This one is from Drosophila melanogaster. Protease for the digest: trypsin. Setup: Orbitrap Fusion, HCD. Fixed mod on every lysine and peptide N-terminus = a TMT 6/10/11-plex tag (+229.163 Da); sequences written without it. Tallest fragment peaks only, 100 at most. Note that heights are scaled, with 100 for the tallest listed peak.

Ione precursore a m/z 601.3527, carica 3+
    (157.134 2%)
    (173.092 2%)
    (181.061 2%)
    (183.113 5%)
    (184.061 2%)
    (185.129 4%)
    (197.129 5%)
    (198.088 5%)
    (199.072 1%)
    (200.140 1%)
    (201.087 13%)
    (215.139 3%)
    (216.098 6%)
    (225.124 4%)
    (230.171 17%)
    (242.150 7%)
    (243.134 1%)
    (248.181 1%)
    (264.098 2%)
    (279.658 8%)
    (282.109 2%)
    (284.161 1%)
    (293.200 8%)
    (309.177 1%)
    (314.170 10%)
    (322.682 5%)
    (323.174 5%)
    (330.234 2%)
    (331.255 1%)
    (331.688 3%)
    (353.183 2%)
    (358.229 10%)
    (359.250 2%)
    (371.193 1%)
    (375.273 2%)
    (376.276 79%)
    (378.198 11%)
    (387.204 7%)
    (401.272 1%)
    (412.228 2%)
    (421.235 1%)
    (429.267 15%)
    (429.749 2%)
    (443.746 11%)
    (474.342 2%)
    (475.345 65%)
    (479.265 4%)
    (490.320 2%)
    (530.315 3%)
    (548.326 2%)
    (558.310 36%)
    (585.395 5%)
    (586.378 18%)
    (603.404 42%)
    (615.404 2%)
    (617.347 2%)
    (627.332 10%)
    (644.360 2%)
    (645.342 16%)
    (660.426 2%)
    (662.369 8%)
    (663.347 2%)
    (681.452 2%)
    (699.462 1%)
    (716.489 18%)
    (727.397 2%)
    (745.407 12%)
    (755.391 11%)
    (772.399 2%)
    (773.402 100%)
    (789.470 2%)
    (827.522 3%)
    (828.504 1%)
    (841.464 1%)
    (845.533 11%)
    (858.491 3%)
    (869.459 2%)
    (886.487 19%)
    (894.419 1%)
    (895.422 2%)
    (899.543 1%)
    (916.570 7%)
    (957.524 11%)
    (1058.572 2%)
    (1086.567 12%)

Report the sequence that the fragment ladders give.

The precursor at m/z 601.3527, charge 3+, has a neutral mass of 1801.036 Da.

Starting from water plus a proton (19.018), the y series reads from the C-terminus:
y1 376.276: +357.258 = K(+229.16)
y2 475.345: +99.069 = V
y3 603.404: +128.059 = Q
y4 716.489: +113.085 = L/I
y5 845.533: +129.044 = E
y6 916.570: +71.037 = A
Spacing between the final y ion and MH+: 885.47 = residues not identified by this step

Beginning at a proton (1.007), read the b ions from the N-terminus:
b1 358.229: +357.222 = Q with the terminal +229.16
b2 429.267: +71.038 = A
b3 558.310: +129.043 = E
b4 645.342: +87.032 = S
b5 773.402: +128.060 = Q
b6 886.487: +113.085 = L/I
b7 957.524: +71.037 = A
b8 1086.567: +129.043 = E

For the matched peptide, QAESQIAELQVK, the calculated mass is 1801.035 Da. The mass differences alone cannot distinguish L from I.

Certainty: confident
Explained peaks: {"b5": 773.402, "y1": 376.276, "y2": 475.345, "y3": 603.404, "b3": 558.310, "b6": 886.487, "y4": 716.489, "y3-NH3": 586.378, "tag ion": 230.171, "b4": 645.342, "b2": 429.267, "int(AE)": 201.087, "b8": 1086.567, "a5": 745.407, "b7": 957.524, "b5-H2O": 755.391, "y5": 845.533, "int(IAE)": 314.170, "b4-H2O": 627.332, "b1": 358.229, "int(QI)": 242.150, "y6": 916.570, "int(SQ)": 216.098, "int(SQ-H2O)": 198.088, "y3-H2O": 585.395, "int(EL-H2O)": 225.124, "int(IA)": 185.129, "a6": 858.491, "int(EL-CO)": 215.139, "a3": 530.315, "y5-H2O": 827.522, "int(ELQ-H2O)": 353.183, "int(AE-CO)": 173.092, "a8": 1058.572, "y1-NH3": 359.250, "a1": 330.234, "b6-NH3": 869.459, "a4": 617.347, "int(IA-CO)": 157.134, "y5-NH3": 828.504, "y4-NH3": 699.462, "int(EL)": 243.134, "a2": 401.272, "y6-NH3": 899.543, "int(ELQ)": 371.193}